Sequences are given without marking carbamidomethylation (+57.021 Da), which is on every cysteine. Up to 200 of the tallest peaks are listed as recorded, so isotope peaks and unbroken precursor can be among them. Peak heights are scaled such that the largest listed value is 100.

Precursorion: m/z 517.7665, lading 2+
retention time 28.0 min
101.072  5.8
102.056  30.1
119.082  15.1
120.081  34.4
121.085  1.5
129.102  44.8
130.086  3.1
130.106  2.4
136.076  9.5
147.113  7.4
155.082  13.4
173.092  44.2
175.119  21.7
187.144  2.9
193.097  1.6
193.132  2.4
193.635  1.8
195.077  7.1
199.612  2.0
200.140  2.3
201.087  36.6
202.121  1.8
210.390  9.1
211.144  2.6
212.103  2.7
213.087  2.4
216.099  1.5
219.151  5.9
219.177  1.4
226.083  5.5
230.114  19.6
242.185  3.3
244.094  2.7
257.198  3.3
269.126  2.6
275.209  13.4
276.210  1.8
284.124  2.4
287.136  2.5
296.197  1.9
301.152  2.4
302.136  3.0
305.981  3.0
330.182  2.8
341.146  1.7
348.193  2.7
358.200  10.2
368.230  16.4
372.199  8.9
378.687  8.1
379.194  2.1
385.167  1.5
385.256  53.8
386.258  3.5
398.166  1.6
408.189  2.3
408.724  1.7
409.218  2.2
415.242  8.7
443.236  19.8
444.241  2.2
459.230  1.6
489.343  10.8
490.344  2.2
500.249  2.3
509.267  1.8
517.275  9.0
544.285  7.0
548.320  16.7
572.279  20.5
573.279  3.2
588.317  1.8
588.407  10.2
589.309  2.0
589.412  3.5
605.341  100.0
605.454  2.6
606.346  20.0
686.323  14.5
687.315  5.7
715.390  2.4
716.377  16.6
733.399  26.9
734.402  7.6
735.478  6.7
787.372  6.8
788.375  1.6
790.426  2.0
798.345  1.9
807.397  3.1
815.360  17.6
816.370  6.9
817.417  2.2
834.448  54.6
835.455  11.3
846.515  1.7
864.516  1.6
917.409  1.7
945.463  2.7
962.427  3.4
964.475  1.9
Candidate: AETQGYPIR
Confidence: very high
Mods: none; Formula: C45H71N13O15; Mass error: -0.8 ppm; Matched intensity: 55%; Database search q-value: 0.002; Source protein: Ferredoxin/flavodoxin oxidoreductase,beta subunit (CD630_01170, Q18CK7); Taxon: Clostridioides difficile; Termini: one end was not made by the enzyme; Residues the ladder does not order: A1-E2, P7-I8
Assignments:
mz,ion
101.072,imm Q
102.056,imm E
136.076,imm Y
173.092,a2+
175.119,y1+
201.087,b2+
202.121,internal TQ-CO
211.144,internal PI
212.103,internal TQ-H2O
230.114,internal TQ
269.126,internal TQG-H2O
284.124,b3-H2O+
287.136,internal TQG
302.136,b3+
368.230,y3-NH3+
385.256,y3+
386.258,y3+ M+1
408.724,y7-H2O++
409.218,y7-NH3++
548.320,y4+
588.317,y5-NH3+
605.341,y5+
606.346,y5+ M+1
716.377,y6-NH3+
733.399,y6+
734.402,y6+ M+1
817.417,y7-NH3+
834.448,y7+
835.455,y7+ M+1

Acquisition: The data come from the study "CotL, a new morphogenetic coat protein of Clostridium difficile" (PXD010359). This one is from Clostridioides difficile 630. Conditions of this sample: strain: 630; material: spores; extract: total spore proteins, urea 8 M. The digestion used trypsin. Mass spectrometer: Q Exactive HF. Fragmentation method: HCD.